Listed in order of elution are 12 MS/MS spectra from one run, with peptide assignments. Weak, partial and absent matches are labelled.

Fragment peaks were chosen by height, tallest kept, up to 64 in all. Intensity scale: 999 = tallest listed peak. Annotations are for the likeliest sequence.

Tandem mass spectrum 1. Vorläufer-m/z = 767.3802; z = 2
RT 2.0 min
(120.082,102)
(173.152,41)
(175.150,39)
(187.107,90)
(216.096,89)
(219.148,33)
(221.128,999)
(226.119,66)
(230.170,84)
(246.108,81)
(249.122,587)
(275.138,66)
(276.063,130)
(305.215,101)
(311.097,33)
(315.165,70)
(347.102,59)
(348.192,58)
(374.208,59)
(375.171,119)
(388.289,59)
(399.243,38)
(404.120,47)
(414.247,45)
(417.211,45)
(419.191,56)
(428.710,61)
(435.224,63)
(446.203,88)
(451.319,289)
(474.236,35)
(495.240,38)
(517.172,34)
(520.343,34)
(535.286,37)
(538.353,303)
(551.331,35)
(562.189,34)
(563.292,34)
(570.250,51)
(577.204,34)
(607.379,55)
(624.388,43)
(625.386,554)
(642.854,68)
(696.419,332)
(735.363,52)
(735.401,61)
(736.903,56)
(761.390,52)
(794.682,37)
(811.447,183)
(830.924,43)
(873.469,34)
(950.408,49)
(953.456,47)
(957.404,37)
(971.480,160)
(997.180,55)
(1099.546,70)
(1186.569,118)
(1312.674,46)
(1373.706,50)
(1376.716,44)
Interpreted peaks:
- 451.319: y1
- 538.353: y2
- 625.386: y3
- 696.419: y4
- 811.447: y5
- 971.480: y6
- 1099.546: y8
- 1186.569: y9
- 249.122: b2
- 348.192: b3
- 435.224: b4
- 563.292: b6
- 520.343: y2-H2O
- 607.379: y3-H2O
- 953.456: y6-H2O
- 417.211: b4-H2O
- 474.236: b5-H2O
- 221.128: a2
- 535.286: a6
- 187.107: int(VS)
- 216.096: int(SGA)
- 246.108: int(ASS)
- 276.063: int(C(cam)D)
- 315.165: int(VSGA)
- 347.102: int(AC(cam)D)
- 120.082: imm F
- 305.215: cleaved tag
Potential peptides:
1. TFVSGAC(cam)DASSK(tmtpro) | almost certain
Molecular formula: C58[13C]7H105N15[15N]2O23S; Protein's organism: Homo sapiens

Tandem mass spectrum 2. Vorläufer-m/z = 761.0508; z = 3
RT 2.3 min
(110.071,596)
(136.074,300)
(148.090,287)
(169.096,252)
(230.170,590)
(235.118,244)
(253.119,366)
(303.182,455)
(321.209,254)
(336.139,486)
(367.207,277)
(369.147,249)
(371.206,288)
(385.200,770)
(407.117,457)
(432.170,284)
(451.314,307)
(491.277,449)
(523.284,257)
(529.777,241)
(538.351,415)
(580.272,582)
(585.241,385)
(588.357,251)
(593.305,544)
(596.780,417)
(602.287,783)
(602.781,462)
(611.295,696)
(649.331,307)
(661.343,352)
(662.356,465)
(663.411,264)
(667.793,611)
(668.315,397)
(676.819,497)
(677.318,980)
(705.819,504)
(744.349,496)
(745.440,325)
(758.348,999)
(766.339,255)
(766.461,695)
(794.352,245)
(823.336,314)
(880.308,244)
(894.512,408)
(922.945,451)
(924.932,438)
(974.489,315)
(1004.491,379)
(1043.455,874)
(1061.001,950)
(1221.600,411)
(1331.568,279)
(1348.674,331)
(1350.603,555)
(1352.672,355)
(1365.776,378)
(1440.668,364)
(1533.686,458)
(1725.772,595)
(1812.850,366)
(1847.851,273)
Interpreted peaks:
- 451.314: y1
- 538.351: y2
- 766.461: y4
- 1221.600: b7
- 611.295: b7²⁺
- 676.819: b8²⁺
- 758.348: b9²⁺
- 602.287: b7-H2O²⁺
- 602.781: b7-NH3²⁺
- 668.315: b8-NH3²⁺
- 1725.772: b11-H2O
- 1812.850: b12-H2O
- 110.071: imm H
- 136.074: imm Y
Potential peptides:
1. (tmtpro)-HYRDDETMYVESK(tmtpro) | about even

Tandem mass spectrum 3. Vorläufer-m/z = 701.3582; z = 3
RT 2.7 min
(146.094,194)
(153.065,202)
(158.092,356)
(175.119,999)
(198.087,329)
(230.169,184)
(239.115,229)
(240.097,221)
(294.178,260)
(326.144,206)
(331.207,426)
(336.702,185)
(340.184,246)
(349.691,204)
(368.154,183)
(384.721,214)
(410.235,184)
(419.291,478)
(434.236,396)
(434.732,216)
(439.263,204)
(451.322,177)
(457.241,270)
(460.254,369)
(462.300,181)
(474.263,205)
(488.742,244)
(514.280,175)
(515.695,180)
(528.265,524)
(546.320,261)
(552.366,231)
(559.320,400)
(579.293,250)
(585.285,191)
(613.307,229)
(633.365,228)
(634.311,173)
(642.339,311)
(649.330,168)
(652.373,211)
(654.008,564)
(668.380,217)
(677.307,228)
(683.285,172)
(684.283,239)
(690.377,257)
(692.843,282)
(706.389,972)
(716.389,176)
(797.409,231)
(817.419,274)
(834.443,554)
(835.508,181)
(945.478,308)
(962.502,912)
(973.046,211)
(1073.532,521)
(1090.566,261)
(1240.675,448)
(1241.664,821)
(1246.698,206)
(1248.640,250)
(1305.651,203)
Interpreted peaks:
- 175.119: y1
- 331.207: y3
- 460.254: y4
- 559.320: y5
- 706.389: y6
- 834.443: y7
- 962.502: y8
- 1090.566: y9
- 1248.640: y11
- 1305.651: y12
- 462.300: b1
- 797.409: b4
- 158.092: y1-NH3
- 817.419: y7-NH3
- 945.478: y8-NH3
- 1073.532: y9-NH3
- 546.320: b2-NH3
- 633.365: b3-NH3
Potential peptides:
1. (tmtpro)-R(cit)TSM(ox)GGTQQQFVEGVR | highly likely
Molecular formula: C81[13C]7H145N25[15N]2O30S; Protein's organism: Homo sapiens

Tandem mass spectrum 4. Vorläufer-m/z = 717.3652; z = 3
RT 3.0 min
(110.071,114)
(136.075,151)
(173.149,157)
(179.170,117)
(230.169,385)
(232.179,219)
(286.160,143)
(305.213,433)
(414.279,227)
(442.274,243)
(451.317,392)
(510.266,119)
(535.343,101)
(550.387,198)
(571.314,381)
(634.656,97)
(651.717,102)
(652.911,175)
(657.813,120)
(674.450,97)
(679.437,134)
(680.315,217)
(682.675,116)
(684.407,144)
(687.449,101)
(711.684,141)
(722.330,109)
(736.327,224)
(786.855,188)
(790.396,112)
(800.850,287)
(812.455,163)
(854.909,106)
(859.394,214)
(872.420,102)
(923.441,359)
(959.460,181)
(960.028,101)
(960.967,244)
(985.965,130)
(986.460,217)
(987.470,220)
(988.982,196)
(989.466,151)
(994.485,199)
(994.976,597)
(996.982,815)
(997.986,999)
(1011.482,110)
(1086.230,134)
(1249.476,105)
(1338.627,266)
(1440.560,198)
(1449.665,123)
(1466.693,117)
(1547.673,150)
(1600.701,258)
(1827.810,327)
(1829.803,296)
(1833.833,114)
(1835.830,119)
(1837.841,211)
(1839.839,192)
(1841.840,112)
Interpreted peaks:
- 451.317: y1
- 550.387: y2
- 679.437: y3
- 1338.627: y8
- 1466.693: y9
- 790.396: y10²⁺
- 854.909: y11²⁺
- 442.274: b1
- 571.314: b2
- 286.160: b2²⁺
- 684.407: b3
- 812.455: b4
- 736.327: b9²⁺
- 1600.701: b10
- 800.850: b10²⁺
- 1449.665: y9-NH3
- 414.279: a1
- 711.684: precursor-NH3³⁺
- 110.071: imm H
- 136.075: imm Y
- 305.213: cleaved tag
Potential peptides:
1. (tmtpro)-HELQANC(cam)YEEVK(tmtpro) with a sodium ion in place of a proton (+21.982 Da); the site is not settled | highly likely
Protein's organism: Homo sapiens

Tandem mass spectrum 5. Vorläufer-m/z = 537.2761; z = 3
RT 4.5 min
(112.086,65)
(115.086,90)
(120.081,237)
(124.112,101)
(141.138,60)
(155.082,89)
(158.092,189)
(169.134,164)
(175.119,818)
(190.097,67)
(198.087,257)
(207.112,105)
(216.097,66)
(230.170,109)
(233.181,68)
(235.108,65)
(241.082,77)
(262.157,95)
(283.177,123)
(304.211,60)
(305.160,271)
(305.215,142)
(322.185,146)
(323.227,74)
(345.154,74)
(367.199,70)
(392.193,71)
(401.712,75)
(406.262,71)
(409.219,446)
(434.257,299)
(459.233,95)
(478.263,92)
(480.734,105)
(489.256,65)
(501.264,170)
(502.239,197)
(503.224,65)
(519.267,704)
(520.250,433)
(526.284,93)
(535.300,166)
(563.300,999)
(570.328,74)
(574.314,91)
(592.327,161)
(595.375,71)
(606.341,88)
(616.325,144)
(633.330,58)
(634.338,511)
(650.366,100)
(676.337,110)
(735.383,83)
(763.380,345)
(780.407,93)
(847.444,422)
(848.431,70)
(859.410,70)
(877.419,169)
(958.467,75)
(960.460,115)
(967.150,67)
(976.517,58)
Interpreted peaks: -
Potential peptides: no reliable match

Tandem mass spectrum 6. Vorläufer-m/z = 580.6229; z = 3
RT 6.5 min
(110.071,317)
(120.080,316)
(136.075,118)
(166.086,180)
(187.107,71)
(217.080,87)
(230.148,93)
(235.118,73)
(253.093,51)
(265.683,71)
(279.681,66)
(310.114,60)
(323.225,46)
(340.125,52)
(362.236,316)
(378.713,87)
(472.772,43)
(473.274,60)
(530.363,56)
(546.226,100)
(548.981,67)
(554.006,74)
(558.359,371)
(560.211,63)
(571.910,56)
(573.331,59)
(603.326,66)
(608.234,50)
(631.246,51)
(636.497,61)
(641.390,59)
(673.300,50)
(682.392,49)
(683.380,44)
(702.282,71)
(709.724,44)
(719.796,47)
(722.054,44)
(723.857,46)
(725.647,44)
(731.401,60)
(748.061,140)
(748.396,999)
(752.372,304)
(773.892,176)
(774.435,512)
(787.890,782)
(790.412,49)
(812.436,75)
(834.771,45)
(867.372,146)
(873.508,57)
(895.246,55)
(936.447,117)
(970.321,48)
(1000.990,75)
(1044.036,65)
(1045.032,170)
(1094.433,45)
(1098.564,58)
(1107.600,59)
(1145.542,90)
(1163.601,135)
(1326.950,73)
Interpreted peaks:
- 166.086: y1
- 546.226: y5
- 867.372: y8
- 362.236: b1
- 558.359: b3
- 774.435: b5
- 873.508: b6
- 1107.600: b8
- 723.857: b11²⁺
- 752.372: b12²⁺
- 787.890: b13²⁺
- 641.390: b4-H2O
- 530.363: a3
- 217.080: int(TD)
- 253.093: int(HD)
- 310.114: int(HDG)
- 340.125: int(SHD)
- 110.071: imm H
- 120.080: imm F
- 136.075: imm Y
Potential peptides:
1. (tmtpro)-GPVTDVAYSHDGAF | almost certain
Molecular formula: C72[13C]7H115N17[15N]2O25; Protein's organism: Homo sapiens

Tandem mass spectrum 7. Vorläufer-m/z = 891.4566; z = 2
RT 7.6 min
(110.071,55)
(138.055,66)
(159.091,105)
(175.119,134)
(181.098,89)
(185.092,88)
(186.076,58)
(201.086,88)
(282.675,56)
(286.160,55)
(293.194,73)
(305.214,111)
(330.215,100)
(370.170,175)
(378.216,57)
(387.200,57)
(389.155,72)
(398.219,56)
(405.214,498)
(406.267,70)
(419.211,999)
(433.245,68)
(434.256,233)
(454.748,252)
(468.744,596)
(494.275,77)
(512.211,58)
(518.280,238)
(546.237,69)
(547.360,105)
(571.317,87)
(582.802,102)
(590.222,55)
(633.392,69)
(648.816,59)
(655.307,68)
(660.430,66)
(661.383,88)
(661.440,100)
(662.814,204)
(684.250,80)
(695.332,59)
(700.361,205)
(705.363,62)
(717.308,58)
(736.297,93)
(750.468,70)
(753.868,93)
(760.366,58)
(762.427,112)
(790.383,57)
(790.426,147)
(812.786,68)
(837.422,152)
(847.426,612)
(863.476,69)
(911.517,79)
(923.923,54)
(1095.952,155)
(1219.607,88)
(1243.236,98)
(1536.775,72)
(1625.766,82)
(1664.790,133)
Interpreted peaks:
- 175.119: y1
- 387.200: y3
- 847.426: y7
- 434.256: b1
- 660.430: b3
- 370.170: y3-NH3
- 406.267: a1
- 305.214: cleaved tag
Potential peptides:
1. (tmtpro)-Q(deam)LIC(cam)DPSYIPDR | about even

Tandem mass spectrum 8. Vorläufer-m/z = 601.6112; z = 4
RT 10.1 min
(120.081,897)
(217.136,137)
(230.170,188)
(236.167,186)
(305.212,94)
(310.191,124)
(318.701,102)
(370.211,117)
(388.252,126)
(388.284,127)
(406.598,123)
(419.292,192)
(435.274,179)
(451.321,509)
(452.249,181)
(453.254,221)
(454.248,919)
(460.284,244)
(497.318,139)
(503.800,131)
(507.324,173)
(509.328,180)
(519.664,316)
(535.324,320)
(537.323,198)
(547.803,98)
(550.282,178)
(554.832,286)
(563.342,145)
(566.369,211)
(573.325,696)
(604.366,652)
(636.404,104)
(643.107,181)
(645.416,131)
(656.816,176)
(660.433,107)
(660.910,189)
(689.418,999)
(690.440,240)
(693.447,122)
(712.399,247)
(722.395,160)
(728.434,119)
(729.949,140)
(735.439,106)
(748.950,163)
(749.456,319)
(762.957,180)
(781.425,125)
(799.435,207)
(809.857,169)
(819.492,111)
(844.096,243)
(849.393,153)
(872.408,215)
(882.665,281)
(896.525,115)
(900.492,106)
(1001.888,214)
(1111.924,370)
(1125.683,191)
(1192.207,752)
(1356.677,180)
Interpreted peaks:
- 451.321: y1
- 636.404: y3
- 318.701: y3²⁺
- 497.318: b3²⁺
- 554.832: b4²⁺
- 604.366: b5²⁺
- 660.910: b6²⁺
- 689.418: b7²⁺
- 762.957: b8²⁺
- 819.492: b9²⁺
- 310.191: y3-NH3²⁺
- 120.081: imm F
- 305.212: cleaved tag
Potential peptides:
1. (tmtpro)-K(tmtpro)QQDVLGFLEANK(tmtpro) via the M+1 peak | almost certain
Molecular formula: C90[13C]21H183N21[15N]6O30; Protein's organism: Homo sapiens

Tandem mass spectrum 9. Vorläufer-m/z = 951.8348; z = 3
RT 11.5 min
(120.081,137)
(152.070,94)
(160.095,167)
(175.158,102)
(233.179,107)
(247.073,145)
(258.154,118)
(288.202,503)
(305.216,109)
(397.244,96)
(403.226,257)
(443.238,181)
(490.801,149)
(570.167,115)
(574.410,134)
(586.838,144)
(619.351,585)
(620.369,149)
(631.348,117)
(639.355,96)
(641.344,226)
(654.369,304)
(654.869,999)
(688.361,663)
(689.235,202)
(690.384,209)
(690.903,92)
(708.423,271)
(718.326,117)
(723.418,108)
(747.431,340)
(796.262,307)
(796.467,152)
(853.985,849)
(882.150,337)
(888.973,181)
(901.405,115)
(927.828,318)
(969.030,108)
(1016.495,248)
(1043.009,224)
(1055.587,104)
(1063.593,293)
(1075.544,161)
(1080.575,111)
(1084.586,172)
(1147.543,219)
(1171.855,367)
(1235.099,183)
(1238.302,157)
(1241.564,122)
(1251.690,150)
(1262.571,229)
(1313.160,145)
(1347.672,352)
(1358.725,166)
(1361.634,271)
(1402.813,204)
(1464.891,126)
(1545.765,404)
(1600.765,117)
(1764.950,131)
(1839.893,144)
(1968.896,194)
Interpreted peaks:
- 288.202: y2
- 403.226: y3
- 631.348: y5
- 688.361: y6
- 1016.495: y9
- 1147.543: y10
- 1262.571: y11
- 1361.634: y12
- 1545.765: y14
- 490.801: b3²⁺
- 619.351: b5²⁺
- 654.869: b6²⁺
- 690.384: b7²⁺
- 796.467: b9²⁺
- 853.985: b10²⁺
- 969.030: b12²⁺
- 247.073: int(DM)
Potential peptides:
1. (tmtpro)-K(tmtpro)DQQEAALVDMVNDGVEDLR | almost certain
Molecular formula: C108[13C]14H203N29[15N]4O42S; Protein's organism: Homo sapiens

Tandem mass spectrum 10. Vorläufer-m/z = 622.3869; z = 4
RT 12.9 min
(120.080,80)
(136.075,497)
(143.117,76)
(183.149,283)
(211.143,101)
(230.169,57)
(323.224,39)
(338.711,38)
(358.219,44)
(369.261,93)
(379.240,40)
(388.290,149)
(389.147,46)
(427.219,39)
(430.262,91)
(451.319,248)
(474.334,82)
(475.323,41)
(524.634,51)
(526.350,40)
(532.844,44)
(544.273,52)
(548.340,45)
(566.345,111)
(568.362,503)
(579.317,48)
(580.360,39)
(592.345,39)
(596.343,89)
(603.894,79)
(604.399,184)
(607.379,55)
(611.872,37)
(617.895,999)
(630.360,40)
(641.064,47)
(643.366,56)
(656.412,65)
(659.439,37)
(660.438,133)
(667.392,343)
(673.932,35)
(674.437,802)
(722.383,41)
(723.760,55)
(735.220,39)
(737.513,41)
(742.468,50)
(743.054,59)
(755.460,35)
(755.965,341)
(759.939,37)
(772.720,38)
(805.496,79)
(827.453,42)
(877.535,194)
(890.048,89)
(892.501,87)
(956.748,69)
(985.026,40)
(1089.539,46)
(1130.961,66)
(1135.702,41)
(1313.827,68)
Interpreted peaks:
- 451.319: y1
- 566.345: y2
- 667.392: y3
- 877.535: y5
- 737.513: b1
- 369.261: b1²⁺
- 474.334: b3²⁺
- 1135.702: b5
- 568.362: b5²⁺
- 617.895: b6²⁺
- 674.437: b7²⁺
- 755.965: b8²⁺
- 805.496: b9²⁺
- 548.340: y2-H2O
- 430.262: y5-H2O²⁺
- 183.149: int(PL-CO)
- 211.143: int(PL)
- 427.219: int(PLTD)
- 136.075: imm Y
Potential peptides:
1. (tmtpro)-K(tmtpro)PLMGVIYVPLTDK(tmtpro) | almost certain
Molecular formula: C98[13C]21H199N19[15N]6O28S; Protein's organism: Homo sapiens

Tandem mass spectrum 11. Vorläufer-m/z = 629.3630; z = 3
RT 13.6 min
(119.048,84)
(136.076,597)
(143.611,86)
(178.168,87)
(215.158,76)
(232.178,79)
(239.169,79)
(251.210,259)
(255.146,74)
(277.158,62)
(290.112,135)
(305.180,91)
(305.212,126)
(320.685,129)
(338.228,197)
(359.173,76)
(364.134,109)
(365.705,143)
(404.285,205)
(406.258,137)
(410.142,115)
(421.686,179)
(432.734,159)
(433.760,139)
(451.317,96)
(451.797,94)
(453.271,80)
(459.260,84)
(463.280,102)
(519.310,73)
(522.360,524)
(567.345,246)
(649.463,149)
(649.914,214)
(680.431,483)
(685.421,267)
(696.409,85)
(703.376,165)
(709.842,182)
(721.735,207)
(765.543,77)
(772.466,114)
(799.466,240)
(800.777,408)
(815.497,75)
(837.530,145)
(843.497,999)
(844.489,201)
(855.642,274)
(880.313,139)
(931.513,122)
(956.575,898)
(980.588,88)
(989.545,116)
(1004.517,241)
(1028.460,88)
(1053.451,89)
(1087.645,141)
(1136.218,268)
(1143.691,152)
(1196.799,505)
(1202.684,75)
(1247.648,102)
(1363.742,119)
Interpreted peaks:
- 451.317: y1
- 522.360: y2
- 685.421: y3
- 799.466: y4
- 404.285: b1
- 567.345: b2
- 680.431: b3
- 843.497: b4
- 956.575: b5
- 815.497: a4
- 359.173: int(LMN)
- 136.076: imm Y
- 305.212: cleaved tag
Potential peptides:
1. (tmtpro)-VYLYLMNYAK(tmtpro) | almost certain
Molecular formula: C78[13C]14H142N14[15N]4O21S

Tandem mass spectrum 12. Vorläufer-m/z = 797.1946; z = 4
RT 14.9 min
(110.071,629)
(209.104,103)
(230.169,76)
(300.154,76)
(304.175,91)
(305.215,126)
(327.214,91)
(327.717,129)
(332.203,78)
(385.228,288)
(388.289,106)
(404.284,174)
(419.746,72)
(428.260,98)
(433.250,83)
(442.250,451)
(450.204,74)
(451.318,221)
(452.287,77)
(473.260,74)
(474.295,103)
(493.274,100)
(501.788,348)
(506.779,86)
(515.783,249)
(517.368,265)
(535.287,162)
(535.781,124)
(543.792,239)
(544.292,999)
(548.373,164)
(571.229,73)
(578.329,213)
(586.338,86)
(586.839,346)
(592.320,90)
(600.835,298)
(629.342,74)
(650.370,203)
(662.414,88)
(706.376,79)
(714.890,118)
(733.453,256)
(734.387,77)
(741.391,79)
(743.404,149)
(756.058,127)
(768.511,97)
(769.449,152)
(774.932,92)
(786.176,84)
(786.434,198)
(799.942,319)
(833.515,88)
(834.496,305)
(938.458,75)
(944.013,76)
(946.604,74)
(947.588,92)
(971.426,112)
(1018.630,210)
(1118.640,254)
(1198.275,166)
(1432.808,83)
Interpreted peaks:
- 451.318: y1
- 662.414: y3
- 733.453: y4
- 834.496: y5
- 947.588: y6
- 474.295: y6²⁺
- 1018.630: y7
- 944.013: y15²⁺
- 404.284: b1
- 517.368: b2
- 327.717: b3²⁺
- 769.449: b4
- 385.228: b4²⁺
- 442.250: b5²⁺
- 515.783: b6²⁺
- 544.292: b7²⁺
- 600.835: b8²⁺
- 650.370: b9²⁺
- 714.890: b10²⁺
- 743.404: b11²⁺
- 799.942: b12²⁺
- 433.250: b5-H2O²⁺
- 506.779: b6-H2O²⁺
- 535.287: b7-H2O²⁺
- 535.781: b7-NH3²⁺
- 592.320: b8-NH3²⁺
- 706.376: b10-NH3²⁺
- 734.387: b11-H2O²⁺
- 209.104: int(HA)
- 300.154: int(EGL)
- 110.071: imm H
- 305.215: cleaved tag
Potential peptides:
1. (tmtpro)-VIHDNFGIVEGLMTTVHAITAT(-h2o)QK(tmtpro) | highly likely
Molecular formula: C131[13C]14H235N33[15N]4O40S; Protein's organism: Homo sapiens

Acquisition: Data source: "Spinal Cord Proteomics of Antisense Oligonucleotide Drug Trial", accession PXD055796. Sample: Homo sapiens. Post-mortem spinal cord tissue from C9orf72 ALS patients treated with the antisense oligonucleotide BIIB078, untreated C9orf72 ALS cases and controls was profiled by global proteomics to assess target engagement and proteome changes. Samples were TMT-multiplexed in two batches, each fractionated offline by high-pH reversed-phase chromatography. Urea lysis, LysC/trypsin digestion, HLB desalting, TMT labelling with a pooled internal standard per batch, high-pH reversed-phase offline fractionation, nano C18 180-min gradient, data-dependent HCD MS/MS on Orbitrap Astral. Experimental condition: run type: fraction series; material: spinal cord tissue; extract: high-pH reversed-phase peptide fraction; fraction: 54. Digested with trypsin. The instrument in this experiment was Orbitrap Astral; ions were fragmented by HCD.